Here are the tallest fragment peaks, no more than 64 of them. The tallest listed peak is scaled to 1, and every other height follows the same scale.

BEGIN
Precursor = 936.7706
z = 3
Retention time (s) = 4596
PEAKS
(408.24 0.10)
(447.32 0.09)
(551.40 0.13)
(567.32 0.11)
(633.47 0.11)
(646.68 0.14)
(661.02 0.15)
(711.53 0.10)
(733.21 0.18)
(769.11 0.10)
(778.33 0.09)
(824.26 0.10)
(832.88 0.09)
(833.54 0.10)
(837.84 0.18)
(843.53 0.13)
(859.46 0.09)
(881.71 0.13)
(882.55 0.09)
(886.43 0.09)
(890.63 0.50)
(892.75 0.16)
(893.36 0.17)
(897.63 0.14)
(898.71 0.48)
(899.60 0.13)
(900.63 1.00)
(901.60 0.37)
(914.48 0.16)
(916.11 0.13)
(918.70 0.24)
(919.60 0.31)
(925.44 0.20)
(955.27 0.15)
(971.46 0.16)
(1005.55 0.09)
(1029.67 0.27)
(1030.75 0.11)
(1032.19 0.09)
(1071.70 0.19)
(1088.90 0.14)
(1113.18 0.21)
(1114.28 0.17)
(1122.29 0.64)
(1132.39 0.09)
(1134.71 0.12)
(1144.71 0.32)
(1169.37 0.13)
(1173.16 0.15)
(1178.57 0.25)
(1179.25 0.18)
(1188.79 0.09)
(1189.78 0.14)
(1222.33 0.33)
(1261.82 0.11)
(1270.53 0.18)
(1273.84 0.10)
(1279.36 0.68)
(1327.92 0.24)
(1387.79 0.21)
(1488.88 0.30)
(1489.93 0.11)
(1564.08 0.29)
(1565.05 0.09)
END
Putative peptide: DK(+8.01)NSITNESHWTNEDEPGLSVYEK(+8.01), very high, 99%
Modified residues: a heavy SILAC label on K2 and a heavy SILAC label on K24; Molecular formula: C107[13C]12H178N28[15N]4O46; Calculated monoisotopic mass: 2807.2857 Da; Bonds covered: 18 of 23; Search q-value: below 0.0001; From protein: Oxidoreductase family protein (NWMN_0321, A0A0H3K658); Protein positions: 135-158; Species: Staphylococcus aureus
Assigned peaks: y(3) at 447.32; y(5) at 633.47; b(11)^2 at 661.02; b(12)^2 at 711.53; b(14)^2 at 832.88; b(15)-18^2 at 881.71; b(15)^2 at 890.63; y(23)^3 at 898.71; y(8) at 900.63; y(8) isotope at 901.60; b(16)^2 at 955.27; y(9) at 1029.67; y(9) isotope at 1030.75; b(18)^2 at 1032.19; y(18)^2 at 1071.70; b(19)^2 at 1088.90; y(19)^2 at 1122.29; b(20)^2 at 1132.39; b(10) at 1134.71; y(10) at 1144.71; y(20)^2 at 1178.57; y(21)^2 at 1222.33; y(11) at 1273.84; y(22)^2 at 1279.36; b(23)^2 at 1327.92; y(12) at 1387.79; y(13) at 1488.88; y(13) isotope at 1489.93

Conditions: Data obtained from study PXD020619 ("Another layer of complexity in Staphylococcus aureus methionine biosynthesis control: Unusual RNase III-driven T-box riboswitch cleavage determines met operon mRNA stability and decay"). The analysed material came from Staphylococcus aureus subsp. aureus str. Newman. Protein cleavage by trypsin. The spectra were recorded with CID fragmentation. Fragments were measured at unit resolution, so match them within 0.5 m/z.